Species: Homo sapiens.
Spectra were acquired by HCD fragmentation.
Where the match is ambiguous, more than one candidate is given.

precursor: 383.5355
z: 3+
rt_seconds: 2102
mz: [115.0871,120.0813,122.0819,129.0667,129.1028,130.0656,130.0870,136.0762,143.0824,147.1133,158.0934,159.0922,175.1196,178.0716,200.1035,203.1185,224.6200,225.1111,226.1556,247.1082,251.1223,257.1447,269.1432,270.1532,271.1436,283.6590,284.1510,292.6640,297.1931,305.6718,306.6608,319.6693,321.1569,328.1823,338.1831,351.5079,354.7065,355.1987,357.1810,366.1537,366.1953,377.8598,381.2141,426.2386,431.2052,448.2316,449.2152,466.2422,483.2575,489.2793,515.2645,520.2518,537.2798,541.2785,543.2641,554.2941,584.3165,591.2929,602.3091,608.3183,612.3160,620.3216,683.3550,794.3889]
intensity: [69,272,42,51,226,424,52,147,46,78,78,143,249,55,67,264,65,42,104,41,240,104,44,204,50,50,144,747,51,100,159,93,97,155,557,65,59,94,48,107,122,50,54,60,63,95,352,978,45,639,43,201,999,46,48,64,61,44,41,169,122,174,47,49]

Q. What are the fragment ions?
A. 537.2798 = y4, 466.2422 = y3, 338.1831 = y2, 449.2152 = y3-NH3, 175.1196 = y1, 520.2518 = y4-NH3, 608.3183 = y5, 306.6608 = b5(2+), 136.0762 = imm Y, 159.0922 = imm W, 612.3160 = b5, 226.1556 = b2, 321.1569 = y2-NH3, 448.2316 = y3-H2O, 355.1987 = b3, 158.0934 = y1-NH3, 115.0871 = int. AA-CO, 200.1035 = int. AQ, 584.3165 = a5, 271.1436 = b4(2+), 377.8598 = precursor-NH3(3+), 683.3550 = b6, 541.2785 = b4, 143.0824 = int. AA, 269.1432 = y4(2+), 591.2929 = y5-NH3, 515.2645 = int. KEWA, 225.1111 = y3-NH3(2+)

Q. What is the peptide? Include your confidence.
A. PKEWAAQYR
Assignment confidence: 0.99